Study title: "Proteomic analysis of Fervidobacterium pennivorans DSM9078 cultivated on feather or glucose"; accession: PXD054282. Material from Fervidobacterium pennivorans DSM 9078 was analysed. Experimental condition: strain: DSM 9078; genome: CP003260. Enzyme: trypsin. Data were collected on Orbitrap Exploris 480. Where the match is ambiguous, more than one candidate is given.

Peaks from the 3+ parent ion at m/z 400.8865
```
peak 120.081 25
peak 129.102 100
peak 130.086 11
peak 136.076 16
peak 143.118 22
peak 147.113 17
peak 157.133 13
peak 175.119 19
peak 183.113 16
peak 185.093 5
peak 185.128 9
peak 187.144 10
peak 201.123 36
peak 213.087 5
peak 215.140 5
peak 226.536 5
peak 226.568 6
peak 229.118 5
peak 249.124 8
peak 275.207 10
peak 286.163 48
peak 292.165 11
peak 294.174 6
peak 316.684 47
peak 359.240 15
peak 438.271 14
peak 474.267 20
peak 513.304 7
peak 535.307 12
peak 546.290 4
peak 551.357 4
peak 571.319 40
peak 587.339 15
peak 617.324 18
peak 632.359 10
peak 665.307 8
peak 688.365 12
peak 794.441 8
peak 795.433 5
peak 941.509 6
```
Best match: MKFENIYKK
Estimated confidence: 99%
Modified residues: none; Calculated mass: 1199.6373 Da; Mass error: +0.3 ppm; Backbone bonds with an ion: 7 of 8; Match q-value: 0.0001; Protein: Na+/melibiose symporter-like transporter (Ferpe_0582, H9UB20); Residues: 207-215; Residues the ladder does not order: E4-N5
Fragment ions: 129.102 -> y_1-H2O, 120.081 -> imm(F), 147.113 -> y_1, 136.076 -> imm(Y), 438.271 -> y_3, 535.307 -> y_8(2+), 130.086 -> y_1-NH3, 275.207 -> y_2, 794.441 -> y_6, 941.509 -> y_7, 551.357 -> y_4